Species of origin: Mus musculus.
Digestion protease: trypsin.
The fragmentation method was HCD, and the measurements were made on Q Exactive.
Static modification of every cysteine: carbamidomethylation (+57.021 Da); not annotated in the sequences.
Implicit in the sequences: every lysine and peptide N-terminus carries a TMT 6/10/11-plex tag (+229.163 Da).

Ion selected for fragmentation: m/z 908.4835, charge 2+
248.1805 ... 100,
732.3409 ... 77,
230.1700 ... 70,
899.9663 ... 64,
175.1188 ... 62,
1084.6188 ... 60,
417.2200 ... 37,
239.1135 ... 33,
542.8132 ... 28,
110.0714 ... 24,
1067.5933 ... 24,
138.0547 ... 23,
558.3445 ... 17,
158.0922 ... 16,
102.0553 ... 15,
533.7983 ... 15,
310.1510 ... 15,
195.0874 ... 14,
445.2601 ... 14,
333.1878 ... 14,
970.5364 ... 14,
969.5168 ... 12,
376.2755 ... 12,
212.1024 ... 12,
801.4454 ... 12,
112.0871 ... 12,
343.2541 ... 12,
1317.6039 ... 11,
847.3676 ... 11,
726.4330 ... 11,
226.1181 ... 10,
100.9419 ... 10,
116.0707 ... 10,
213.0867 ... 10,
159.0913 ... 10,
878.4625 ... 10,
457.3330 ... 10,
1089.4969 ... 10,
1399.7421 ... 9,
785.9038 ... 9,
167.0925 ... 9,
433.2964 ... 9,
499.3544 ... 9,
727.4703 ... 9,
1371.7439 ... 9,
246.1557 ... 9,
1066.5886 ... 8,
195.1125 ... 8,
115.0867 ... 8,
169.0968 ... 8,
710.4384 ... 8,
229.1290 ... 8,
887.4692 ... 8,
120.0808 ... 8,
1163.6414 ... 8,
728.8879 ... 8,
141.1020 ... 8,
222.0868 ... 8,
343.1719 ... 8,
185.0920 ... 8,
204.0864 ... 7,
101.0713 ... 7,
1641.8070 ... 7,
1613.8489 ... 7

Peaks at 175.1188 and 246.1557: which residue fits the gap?
The observed gap, 71.0369, agrees with the residue mass of alanine (A), 71.0371.

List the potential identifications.
LRVELEDWEGNAR, secure, 99%

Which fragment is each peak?
175.1188 -> y1; 246.1557 -> y2; 417.2200 -> y4; 732.3409 -> y6; 847.3676 -> y7; 1089.4969 -> y9; 1317.6039 -> y11; 343.2541 -> b1; 499.3544 -> b2; 727.4703 -> b4; 1084.6188 -> b7; 542.8132 -> b7++; 1399.7421 -> b9; 728.8879 -> b10++; 785.9038 -> b11++; 158.0922 -> y1-NH3; 229.1290 -> y2-NH3; 343.1719 -> y3-NH3; 710.4384 -> b4-NH3; 1067.5933 -> b7-NH3; 1371.7439 -> a9; 899.9663 -> p-NH3++; 102.0553 -> imm(E); 112.0871 -> imm(R-NH3); 159.0913 -> imm(W); 230.1700 -> tag ion

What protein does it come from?
Angiopoietin-related protein 7 (Angptl7, Q8R1Q3), residues 210 to 222.

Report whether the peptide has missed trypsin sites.
The count is 1, after R2.